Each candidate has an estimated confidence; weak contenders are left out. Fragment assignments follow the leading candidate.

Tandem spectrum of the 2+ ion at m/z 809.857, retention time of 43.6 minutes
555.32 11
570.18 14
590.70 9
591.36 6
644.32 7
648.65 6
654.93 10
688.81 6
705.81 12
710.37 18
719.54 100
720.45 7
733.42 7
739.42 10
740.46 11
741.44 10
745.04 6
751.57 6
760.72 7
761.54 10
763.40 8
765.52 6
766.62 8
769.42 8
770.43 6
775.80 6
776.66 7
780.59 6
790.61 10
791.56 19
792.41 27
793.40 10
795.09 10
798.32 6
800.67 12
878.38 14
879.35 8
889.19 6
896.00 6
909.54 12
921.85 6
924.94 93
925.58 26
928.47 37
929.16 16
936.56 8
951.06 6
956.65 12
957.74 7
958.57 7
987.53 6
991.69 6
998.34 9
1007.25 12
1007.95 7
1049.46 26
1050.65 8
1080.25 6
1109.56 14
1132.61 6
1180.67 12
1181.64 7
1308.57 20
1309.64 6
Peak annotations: 570.18 is b5 | 710.37 is y6 | 719.54 is b13++ | 780.59 is b7 | 909.54 is b8 | 1049.46 is y9 | 1050.65 is y9 iso1 | 1109.56 is b10 | 1180.67 is b11 | 1181.64 is b11 iso1 | 1308.57 is b12 | 1309.64 is b12 iso1
Suggested sequence: DHAM(+15.99)VPLEEAAQEY
Confidence: 95%
Mods: oxidation on M4
Theoretical neutral mass: 1617.6981 Da
Intensity explained: 29%
Bond coverage: 7 of 13
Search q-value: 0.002
Source protein: E3 ubiquitin-protein ligase TRIM21 (TRIM21, P19474)
Cleavage: one end was not made by the enzyme
Residues whose order the peaks leave open: D1-V5, P6-L7, E9-A10

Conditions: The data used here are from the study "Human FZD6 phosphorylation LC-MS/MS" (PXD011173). Source species: Homo sapiens. The proteins underwent trypsin digestion. Setup: LTQ Orbitrap Velos, CID. Fragment masses are of low resolution, good to about 0.5 m/z.